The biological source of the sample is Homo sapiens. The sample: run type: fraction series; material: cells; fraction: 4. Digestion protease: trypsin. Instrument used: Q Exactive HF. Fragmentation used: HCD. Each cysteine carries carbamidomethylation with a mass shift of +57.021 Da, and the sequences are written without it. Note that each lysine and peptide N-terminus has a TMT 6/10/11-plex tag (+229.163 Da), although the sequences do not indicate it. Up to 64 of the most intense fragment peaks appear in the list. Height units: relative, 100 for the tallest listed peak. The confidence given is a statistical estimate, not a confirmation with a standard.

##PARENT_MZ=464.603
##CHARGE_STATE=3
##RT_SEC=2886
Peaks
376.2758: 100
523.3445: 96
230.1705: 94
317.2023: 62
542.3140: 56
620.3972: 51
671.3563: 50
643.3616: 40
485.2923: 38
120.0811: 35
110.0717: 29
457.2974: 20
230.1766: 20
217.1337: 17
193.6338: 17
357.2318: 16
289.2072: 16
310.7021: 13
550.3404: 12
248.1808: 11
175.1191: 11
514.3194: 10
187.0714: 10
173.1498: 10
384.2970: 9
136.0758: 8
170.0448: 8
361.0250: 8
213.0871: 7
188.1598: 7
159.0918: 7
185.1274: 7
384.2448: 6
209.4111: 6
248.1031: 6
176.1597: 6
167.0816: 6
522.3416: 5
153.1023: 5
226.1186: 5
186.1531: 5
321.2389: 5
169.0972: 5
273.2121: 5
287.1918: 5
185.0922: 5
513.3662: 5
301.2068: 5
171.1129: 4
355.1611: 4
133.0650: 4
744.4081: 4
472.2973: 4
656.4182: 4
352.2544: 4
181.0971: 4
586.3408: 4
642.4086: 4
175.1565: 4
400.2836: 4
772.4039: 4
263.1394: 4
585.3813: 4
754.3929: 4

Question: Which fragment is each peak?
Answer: [(376.28, "y1+ +K"), (523.34, "y2+ +F"), (620.40, "y3+ +P"), (310.70, "y3++"), (317.20, "b1+ +S"), (485.29, "b3+ +PA"), (542.31, "b4+ +G"), (671.36, "b5+ +E"), (772.40, "b6+ +T"), (754.39, "b6-H2O+"), (289.21, "a1+"), (457.30, "a3+"), (514.32, "a4+"), (643.36, "a5+"), (744.41, "a6+"), (169.10, "int PA"), (187.07, "int GE"), (226.12, "int PAG"), (355.16, "int PAGE"), (120.08, "Imm-F"), (230.17, "whole tag")]

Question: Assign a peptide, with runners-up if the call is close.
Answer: SPAGETPFK - near certain

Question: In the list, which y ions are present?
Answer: y1, y2 and y3.

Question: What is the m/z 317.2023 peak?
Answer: At m/z 317.2023: b1+, corresponding to the first residue (S), charge 1+.

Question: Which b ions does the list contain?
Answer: b1, b3, b4, b5 and b6.